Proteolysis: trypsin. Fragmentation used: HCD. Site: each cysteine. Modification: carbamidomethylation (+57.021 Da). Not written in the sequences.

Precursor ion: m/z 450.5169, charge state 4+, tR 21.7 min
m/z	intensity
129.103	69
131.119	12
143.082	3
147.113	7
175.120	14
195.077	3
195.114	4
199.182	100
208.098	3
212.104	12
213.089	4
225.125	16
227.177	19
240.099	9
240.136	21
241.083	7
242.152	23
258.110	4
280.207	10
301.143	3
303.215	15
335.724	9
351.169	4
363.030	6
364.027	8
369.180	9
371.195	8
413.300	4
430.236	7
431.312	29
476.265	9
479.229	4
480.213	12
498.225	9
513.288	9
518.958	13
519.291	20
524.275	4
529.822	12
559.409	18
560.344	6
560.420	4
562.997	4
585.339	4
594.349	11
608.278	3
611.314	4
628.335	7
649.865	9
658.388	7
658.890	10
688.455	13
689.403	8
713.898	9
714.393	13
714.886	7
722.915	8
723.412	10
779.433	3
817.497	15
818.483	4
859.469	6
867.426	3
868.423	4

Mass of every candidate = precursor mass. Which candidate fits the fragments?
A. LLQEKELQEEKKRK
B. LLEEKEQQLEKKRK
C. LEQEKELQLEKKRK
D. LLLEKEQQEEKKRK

(A)
The matched b and y ions number 12 for A, 7 for B, 8 for C and 8 for D.

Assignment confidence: 99%
Ions assigned:
147.113,y_1+
303.215,y_2+
431.312,y_3+
559.409,y_4+
280.207,y_4++
688.455,y_5+
817.497,y_6+
529.822,y_8++
594.349,y_9++
658.388,y_10++
722.915,y_11++
227.177,b_2+
129.103,y_1-H2O+
413.300,y_3-H2O+
335.724,y_5-H2O++
585.339,y_9-H2O++
713.898,y_11-H2O++
714.393,y_11-NH3++
723.412,b_6-H2O+
199.182,a_2+
240.099,int QE-H2O
242.152,int LQ
258.110,int QE
371.195,int LQE
658.890,y_10++ isotope